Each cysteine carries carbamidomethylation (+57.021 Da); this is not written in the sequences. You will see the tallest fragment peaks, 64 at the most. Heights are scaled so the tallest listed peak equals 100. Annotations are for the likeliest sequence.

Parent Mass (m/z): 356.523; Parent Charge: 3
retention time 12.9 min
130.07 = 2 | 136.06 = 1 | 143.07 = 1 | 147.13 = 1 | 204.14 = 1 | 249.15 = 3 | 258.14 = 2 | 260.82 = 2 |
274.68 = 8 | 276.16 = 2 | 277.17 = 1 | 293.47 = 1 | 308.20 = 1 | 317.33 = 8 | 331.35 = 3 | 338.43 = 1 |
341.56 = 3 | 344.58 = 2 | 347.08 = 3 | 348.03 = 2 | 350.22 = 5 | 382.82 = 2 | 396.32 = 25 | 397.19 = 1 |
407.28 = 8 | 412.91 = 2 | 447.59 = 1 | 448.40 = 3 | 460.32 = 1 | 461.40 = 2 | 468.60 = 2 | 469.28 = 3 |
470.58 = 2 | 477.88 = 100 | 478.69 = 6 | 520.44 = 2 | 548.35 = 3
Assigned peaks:
- 407.28: y3
- 520.44: y4
- 396.32: y6^2
- 477.88: y7^2
- 548.35: b4
- 274.68: b4^2
- 331.35: b5^2
- 258.14: y2-H2O
- 249.15: a2
Candidates: {"LYRDLMEK": "high"}
Modifications: none; Monoisotopic mass: 1066.5481 Da; Intensity explained: 71%; Species: Trypanosoma brucei; Residues the ladder does not order: R3-D4, M6-K8

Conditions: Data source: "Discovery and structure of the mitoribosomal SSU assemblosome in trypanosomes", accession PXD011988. The sample derives from Trypanosoma brucei brucei TREU927. Affinity-purified small subunit assembly intermediate of the Trypanosoma brucei mitochondrial ribosome was analysed by LC-MS/MS to inventory mitoribosomal proteins and maturation factors. The inventory supported a cryo-EM structure. No comparison groups are designed. Experimental condition: strain: TREU927; material: affinity-purified mitoribosomal small subunit assembly intermediate. Digest: trypsin. Acquired on LTQ Orbitrap Elite. The fragment scans are low resolution (about ±0.5 m/z).